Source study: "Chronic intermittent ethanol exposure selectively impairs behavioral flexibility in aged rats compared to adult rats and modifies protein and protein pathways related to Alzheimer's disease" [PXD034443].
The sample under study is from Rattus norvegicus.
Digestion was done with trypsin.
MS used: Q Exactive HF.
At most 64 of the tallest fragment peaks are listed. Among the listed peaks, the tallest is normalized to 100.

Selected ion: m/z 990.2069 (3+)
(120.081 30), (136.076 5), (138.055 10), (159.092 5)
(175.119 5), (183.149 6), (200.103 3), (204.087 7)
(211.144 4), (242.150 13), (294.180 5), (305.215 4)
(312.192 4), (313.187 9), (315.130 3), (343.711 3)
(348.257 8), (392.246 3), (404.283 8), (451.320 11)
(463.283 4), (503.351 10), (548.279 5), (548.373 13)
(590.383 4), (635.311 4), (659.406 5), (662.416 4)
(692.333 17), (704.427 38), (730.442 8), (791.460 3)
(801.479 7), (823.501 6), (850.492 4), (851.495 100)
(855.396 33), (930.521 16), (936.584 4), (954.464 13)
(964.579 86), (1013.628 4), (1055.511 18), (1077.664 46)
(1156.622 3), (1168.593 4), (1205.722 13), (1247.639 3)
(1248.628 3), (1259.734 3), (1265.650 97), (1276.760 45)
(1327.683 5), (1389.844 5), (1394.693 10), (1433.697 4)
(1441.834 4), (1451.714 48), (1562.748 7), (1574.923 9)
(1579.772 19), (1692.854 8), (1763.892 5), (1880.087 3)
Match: [TMTpro]-VVSNFILQALQGEPLTVYGSGSQTR (near certain, 99%)
Formula: C126[13C]7H215N33[15N]2O41; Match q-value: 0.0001; Source protein: UDP-glucuronic acid decarboxylase 1 (Uxs1, Q5PQX0); Residues: 273-297
Ions assigned:
(120.081 30) F immonium, (136.076 5) Y immonium, (138.055 10) unknown, (159.092 5) unknown
(175.119 5) y1, (183.149 6) PL-CO internal, (200.103 3) QA internal, (204.087 7) unknown
(211.144 4) PL internal, (242.150 13) LQ internal, (294.180 5) PLT-H2O internal, (305.215 4) whole tag
(312.192 4) PLT internal, (313.187 9) LQA internal, (315.130 3) QGE internal, (343.711 3) unknown
(348.257 8) unknown, (392.246 3) unknown, (404.283 8) b1, (451.320 11) unknown
(463.283 4) unknown, (503.351 10) b2, (548.279 5) y5, (548.373 13) unknown
(590.383 4) b3, (635.311 4) y6, (659.406 5) unknown, (662.416 4) unknown
(692.333 17) y7, (704.427 38) b4, (730.442 8) unknown, (791.460 3) unknown
(801.479 7) unknown, (823.501 6) a5, (850.492 4) unknown, (851.495 100) b5
(855.396 33) y8, (930.521 16) unknown, (936.584 4) a6, (954.464 13) y9
(964.579 86) b6, (1013.628 4) unknown, (1055.511 18) y10, (1077.664 46) b7
(1156.622 3) unknown, (1168.593 4) y11, (1205.722 13) b8, (1247.639 3) y12-H2O
(1248.628 3) y12-NH3, (1259.734 3) b9-NH3, (1265.650 97) y12, (1276.760 45) b9
(1327.683 5) unknown, (1389.844 5) b10, (1394.693 10) y13, (1433.697 4) y14-H2O
(1441.834 4) unknown, (1451.714 48) y14, (1562.748 7) y15-NH3, (1574.923 9) b12
(1579.772 19) y15, (1692.854 8) y16, (1763.892 5) y17, (1880.087 3) unknown